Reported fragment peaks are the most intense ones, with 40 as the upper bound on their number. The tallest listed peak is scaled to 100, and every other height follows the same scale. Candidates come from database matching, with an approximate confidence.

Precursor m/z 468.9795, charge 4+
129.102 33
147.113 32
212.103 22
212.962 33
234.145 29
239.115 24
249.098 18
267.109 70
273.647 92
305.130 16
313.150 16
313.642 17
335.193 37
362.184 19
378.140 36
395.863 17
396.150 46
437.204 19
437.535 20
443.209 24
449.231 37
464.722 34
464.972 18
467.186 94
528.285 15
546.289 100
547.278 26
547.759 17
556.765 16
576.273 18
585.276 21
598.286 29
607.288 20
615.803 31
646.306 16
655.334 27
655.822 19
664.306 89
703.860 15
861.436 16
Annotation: 546.289 -> y5 | 467.186 -> b4 | 273.647 -> y5++ | 664.306 -> b12++ | 267.109 -> b2 | 396.150 -> b3 | 449.231 -> y4 | 335.193 -> y3 | 378.140 -> b3-H2O | 464.722 -> parent-NH3++++ | 129.102 -> y1-H2O | 147.113 -> y1 | 234.145 -> y2 | 598.286 -> b11-H2O++ | 655.334 -> y12++ | 443.209 -> b12+++ | 239.115 -> a2 | 212.103 -> int(NP) | 607.288 -> b11++ | 249.098 -> b2-H2O | 464.972 -> parent-NH3++++ isotope | 576.273 -> b16+++ | 547.759 -> b10-H2O++ | 556.765 -> b10++ | 313.150 -> int(TNP) | 703.860 -> y13++
Rank 1: HEEAPGHRPTTNPNTSK, very strong
Modifications: none
Molecular formula: C77H121N27O28
Theoretical neutral mass: 1871.8874 Da
Precursor error: +0.8 ppm
Matched intensity: 78%
Cleavages seen: 11 of 16
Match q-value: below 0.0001
Source protein: Cysteine and glycine-rich protein 1 (CSRP1, Q3MHY1)
Taxon: Bos taurus
Residues whose order the peaks leave open: H1-E2, G6-T10

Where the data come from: The sample comes from Bos taurus. Experimental condition: strain: German Holstein; material: kidney cortex and medulla; medium: total mixed ration, 15% crude protein. Protease for the digest: trypsin. The mass spectrometer was Q Exactive HF.